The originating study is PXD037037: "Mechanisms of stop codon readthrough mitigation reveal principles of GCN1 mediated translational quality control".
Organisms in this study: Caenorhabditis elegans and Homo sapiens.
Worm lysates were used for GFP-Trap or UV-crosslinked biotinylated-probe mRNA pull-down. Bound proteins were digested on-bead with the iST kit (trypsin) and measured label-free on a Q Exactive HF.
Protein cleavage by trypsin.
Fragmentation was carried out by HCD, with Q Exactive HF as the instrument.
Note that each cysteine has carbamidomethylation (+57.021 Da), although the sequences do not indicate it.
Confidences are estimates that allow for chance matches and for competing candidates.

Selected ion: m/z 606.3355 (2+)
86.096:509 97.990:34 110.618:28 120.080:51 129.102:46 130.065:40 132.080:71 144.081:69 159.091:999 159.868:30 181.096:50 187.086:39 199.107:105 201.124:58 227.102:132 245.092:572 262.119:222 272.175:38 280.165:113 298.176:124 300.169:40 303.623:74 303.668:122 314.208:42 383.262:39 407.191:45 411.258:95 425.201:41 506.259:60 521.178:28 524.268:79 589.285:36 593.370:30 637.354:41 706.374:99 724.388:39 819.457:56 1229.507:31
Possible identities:
  PEPTVLSLLWG - 99%
Precursor error: -2.7 ppm | Explained intensity: 68% | Organism: Homo sapiens | Termini: one end was not made by the enzyme
Ions assigned: y2 (262.119) | b2 (227.102) | b4 (425.201) | b5 (524.268) | b6 (637.354) | b7 (724.388) | b4-18 (407.191) | b5-18 (506.259) | b7-18 (706.374) | b8-18 (819.457) | a2 (199.107) | internal TV (201.124) | internal LW-28 (272.175) | internal PTV-18 (280.165) | internal PTV (298.176) | internal LW (300.169) | internal TVL (314.208) | internal PTVL (411.258) | Imm-L/I (86.096) | Imm-W (159.091)